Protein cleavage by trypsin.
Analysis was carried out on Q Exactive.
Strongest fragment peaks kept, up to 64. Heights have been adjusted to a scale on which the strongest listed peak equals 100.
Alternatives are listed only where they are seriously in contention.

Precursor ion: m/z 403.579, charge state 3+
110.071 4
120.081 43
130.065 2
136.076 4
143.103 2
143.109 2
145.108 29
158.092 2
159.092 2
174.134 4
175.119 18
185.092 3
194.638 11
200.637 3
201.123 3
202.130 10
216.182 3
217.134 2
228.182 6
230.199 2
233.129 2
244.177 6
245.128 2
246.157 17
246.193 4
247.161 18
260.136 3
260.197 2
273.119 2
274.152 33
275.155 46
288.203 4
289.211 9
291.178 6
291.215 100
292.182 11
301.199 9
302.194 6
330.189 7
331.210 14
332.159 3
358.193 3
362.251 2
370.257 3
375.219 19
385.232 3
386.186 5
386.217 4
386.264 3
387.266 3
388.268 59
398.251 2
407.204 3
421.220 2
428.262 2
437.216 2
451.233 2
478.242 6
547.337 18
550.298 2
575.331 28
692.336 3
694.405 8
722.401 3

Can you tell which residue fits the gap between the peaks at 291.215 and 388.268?
Gap of 97.053 observed, consistent with residue mass 97.053 for proline (P).

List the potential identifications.
1. (+144.10)-VSPFFVPK(+144.10), probability 99%

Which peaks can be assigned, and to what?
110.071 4 ?
120.081 43 immonium F
130.065 2 ?
136.076 4 ?
143.103 2 ?
143.109 2 ?
145.108 29 cleaved tag
158.092 2 ?
159.092 2 ?
174.134 4 ?
175.119 18 ?
185.092 3 SP internal
194.638 11 y2(2+)
200.637 3 ?
201.123 3 ?
202.130 10 ?
216.182 3 a1
217.134 2 PF-CO internal
228.182 6 ?
230.199 2 ?
233.129 2 ?
244.177 6 b1
245.128 2 PF internal
246.157 17 ?
246.193 4 ?
247.161 18 ?
260.136 3 ?
260.197 2 ?
273.119 2 ?
274.152 33 ?
275.155 46 ?
288.203 4 ?
289.211 9 ?
291.178 6 ?
291.215 100 y1
292.182 11 ?
301.199 9 ?
302.194 6 ?
330.189 7 ?
331.210 14 b2
332.159 3 SPF internal
358.193 3 ?
362.251 2 ?
370.257 3 y2-H2O
375.219 19 ?
385.232 3 ?
386.186 5 ?
386.217 4 ?
386.264 3 ?
387.266 3 ?
388.268 59 y2
398.251 2 ?
407.204 3 ?
421.220 2 ?
428.262 2 b3
437.216 2 ?
451.233 2 ?
478.242 6 ?
547.337 18 a4
550.298 2 ?
575.331 28 b4
692.336 3 ?
694.405 8 a5
722.401 3 b5

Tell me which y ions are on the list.
y1 and y2.

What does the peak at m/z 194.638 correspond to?
It is y2(2+) at m/z 194.638: the last 2 residues (PK), charge 2+.